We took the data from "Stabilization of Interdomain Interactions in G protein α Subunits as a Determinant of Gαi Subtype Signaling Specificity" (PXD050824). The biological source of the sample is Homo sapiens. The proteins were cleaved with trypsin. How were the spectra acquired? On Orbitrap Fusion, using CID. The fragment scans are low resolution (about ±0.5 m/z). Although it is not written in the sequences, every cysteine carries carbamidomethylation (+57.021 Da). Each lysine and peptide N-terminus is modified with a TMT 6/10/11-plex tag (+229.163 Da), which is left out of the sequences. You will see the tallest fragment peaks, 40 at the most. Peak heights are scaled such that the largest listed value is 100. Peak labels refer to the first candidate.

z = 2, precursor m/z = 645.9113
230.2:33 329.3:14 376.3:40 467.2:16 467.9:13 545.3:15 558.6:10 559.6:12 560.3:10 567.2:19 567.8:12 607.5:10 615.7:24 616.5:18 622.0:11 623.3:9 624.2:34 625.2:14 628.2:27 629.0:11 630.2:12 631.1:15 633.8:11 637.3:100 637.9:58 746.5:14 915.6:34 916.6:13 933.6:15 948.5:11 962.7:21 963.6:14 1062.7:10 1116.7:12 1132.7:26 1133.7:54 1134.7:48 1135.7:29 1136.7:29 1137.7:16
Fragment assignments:
376.3 y1 +K
746.5 y4 +TIR
962.7 y6 +SE
329.3 b1 +V
545.3 b3 +SE
915.6 b6 +TIR
637.3 parent-H2O 2+
916.6 b6 isotope
963.6 y6 isotope
Possible peptides:
* VSETIRK [70%]
* other [30%]